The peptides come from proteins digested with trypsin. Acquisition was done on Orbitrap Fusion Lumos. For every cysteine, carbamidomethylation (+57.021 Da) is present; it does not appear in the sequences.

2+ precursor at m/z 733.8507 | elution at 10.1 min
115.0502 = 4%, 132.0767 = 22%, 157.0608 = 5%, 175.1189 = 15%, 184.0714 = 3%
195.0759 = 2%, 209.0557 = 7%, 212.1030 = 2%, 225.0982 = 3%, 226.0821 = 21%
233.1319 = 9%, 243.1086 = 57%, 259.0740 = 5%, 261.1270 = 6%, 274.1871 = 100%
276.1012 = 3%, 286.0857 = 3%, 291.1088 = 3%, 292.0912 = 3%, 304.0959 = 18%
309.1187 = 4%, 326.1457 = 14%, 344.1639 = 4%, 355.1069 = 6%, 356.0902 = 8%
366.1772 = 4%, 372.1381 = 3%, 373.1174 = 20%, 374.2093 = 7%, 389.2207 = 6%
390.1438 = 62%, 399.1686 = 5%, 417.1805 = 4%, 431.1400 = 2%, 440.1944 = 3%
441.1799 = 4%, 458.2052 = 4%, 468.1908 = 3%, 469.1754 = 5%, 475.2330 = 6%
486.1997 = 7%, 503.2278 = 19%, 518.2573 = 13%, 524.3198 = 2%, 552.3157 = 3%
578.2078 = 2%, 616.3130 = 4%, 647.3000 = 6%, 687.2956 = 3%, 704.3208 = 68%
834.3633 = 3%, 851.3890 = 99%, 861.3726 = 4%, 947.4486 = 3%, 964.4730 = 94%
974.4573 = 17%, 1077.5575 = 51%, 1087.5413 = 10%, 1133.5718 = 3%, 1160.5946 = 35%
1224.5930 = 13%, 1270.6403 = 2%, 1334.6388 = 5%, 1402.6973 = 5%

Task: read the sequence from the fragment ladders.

The precursor's neutral mass is 1465.687 Da, given m/z 733.8507 and charge 2+.

y series read C-terminus first; origin at water plus a proton (19.018):
y1 175.1189: +156.1011 = R
y2 274.1871: +99.0682 = V
y4 518.2573: +244.0702 = a mass that would fit D + E, or M(+15.99) + P
y5 647.3000: +129.0427 = E
y6 704.3208: +57.0208 = G
y7 851.3890: +147.0682 = F
y8 964.4730: +113.0840 = L/I
y9 1077.5575: +113.0845 = L/I
y10 1224.5930: +147.0355 = M(+15.99)
Gap from the last y ion to MH+: 242.10 = a mass that would fit N + Q

b series, read from the N-terminus, beginning at a proton (1.007):
b2 243.1086: +242.1013 = a mass that would fit N + Q
b3 390.1438: +147.0352 = M(+15.99)
b4 503.2278: +113.0840 = L/I
b5 616.3130: +113.0852 = L/I

What the steps support is [gap 242.1013]M(ox)LLFGE[gap 244.0702]VR; they leave the rest open. I and L are not distinguished.

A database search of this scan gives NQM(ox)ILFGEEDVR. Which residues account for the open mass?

242.1013 = NQ (calculated 242.102)
244.0702 = ED (calculated 244.070)
Total: 1465.687 Da calculated, 1465.687 Da from the precursor.

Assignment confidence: 0.99
Identified fragments: y2 at 274.19, y7 at 851.39, y8 at 964.47, y6 at 704.32, b3 at 390.14, b2 at 243.11, y9 at 1077.56, y10-CH4SO at 1160.59, b2-NH3 at 226.08, b3-NH3 at 373.12, b4 at 503.23, y1 at 175.12, b3-CH4SO at 326.15, y10 at 1224.59, y4 at 518.26, internal M(ox)I-CO at 233.13, b4-NH3 at 486.20, internal M(ox)IL at 374.21, y5 at 647.30, internal M(ox)I at 261.13, a4 at 475.23, y11-H2O at 1334.64, b5 at 616.31, y7-NH3 at 834.36, b5-CH4SO at 552.32, internal QM(ox) at 276.10, y6-NH3 at 687.30, y8-NH3 at 947.45, b2-H2O at 225.10, internal GEED at 431.14